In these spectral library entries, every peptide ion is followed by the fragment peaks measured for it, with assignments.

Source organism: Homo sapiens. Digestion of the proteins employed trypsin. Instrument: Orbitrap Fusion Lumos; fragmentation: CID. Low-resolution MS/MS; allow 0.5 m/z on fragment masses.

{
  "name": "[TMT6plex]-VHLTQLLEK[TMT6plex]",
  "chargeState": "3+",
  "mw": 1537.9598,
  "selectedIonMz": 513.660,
  "ions": {"332.02": 5,"340.56": 4,"341.21": 3,"376.26": [19, "y1"],"377.24": [5, "y1 13C"],"382.39": 3,"395.80": [25, "b5-H2O^2"],"396.71": 3,"404.72": [32, "b5^2"],"405.32": 26,"421.48": 4,"425.29": 3,"430.11": 3,"430.89": 3,"447.47": 23,"452.41": 5,"461.53": [100, "b6^2"],"462.32": 9,"466.24": [4, "b2"],"470.13": 3,"481.01": 5,"493.91": 3,"496.14": 20,"497.22": 4,"498.22": 3,"504.12": 6,"505.26": [38, "y2"],"506.31": [11, "y2 13C"],"507.97": [24, "prec-H2O^3"],"518.41": 3,"558.07": 6,"582.27": 7,"582.88": 20,"618.37": [22, "y3"],"619.34": 14,"656.09": 8,"680.41": [5, "b4"],"681.37": 3,"731.46": [8, "y4"],"732.46": [4, "y4 13C"]}
}
Posterior probability: 99%

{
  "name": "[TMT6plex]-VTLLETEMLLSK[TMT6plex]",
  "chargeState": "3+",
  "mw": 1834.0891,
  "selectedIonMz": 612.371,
  "ions": {"282.13": 2,"370.04": 2,"375.15": 2,"376.24": [49, "y1"],"377.32": [5, "y1 13C"],"427.22": 2,"434.88": [3, "b6-H2O^2"],"445.19": 1,"462.26": 2,"463.27": [38, "y2"],"464.28": [4, "y2 13C"],"499.32": [6, "b7-H2O^2"],"508.38": [7, "b7^2"],"524.32": 1,"557.34": 7,"558.28": 2,"563.29": 3,"572.45": 1,"573.86": [17, "b8^2"],"576.34": [13, "y3"],"577.35": [2, "y3 13C"],"591.82": 2,"594.28": 3,"600.46": 18,"606.28": [5, "prec-H2O^3"],"630.27": [33, "b9^2"],"630.89": 14,"686.80": [57, "b10^2"],"687.41": 18,"688.31": 1,"689.38": [2, "y4"],"716.44": 2,"730.54": [100, "b11^2"],"731.88": 2,"785.69": 3,"786.41": 1,"835.64": 4,"1015.46": [4, "b7"],"1146.64": [2, "b8"],"1147.57": [2, "b8 13C"]}
}
Posterior probability: 99%

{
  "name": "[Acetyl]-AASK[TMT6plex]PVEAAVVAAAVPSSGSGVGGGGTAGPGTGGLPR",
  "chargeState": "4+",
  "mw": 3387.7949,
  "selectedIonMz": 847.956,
  "ions": {"272.14": 5,"499.23": [4, "y5"],"513.26": [3, "b8^2"],"548.97": [15, "b9^2"],"598.47": [24, "b10^2"],"629.33": [4, "b4"],"648.01": [32, "b11^2"],"683.58": [53, "b12^2"],"684.46": 7,"719.05": [63, "b13^2"],"719.84": 10,"754.60": [100, "b14^2 or y8"],"755.49": 17,"756.52": 4,"804.15": [67, "b15^2"],"805.01": 16,"811.41": [22, "y9"],"812.39": [10, "y9 13C"],"882.71": 12,"883.41": [15, "y22-NH3^2 or y22-H2O^2"],"884.19": 3,"892.19": [74, "y22^2"],"893.03": 14,"932.67": [13, "y23-H2O^2"],"941.63": [50, "y23^2"],"942.51": 14,"954.44": [8, "b7"],"955.36": [4, "b7 13C"],"968.13": 7,"972.38": 4,"977.21": [31, "y24^2"],"978.08": 5,"1003.68": 7,"1012.77": [27, "y25^2"],"1013.55": 8,"1029.52": 5,"1040.07": [12, "b21^2 or y34^3"],"1040.76": 5,"1048.26": [8, "y26^2"],"1097.80": 4}
}
Posterior probability: 99%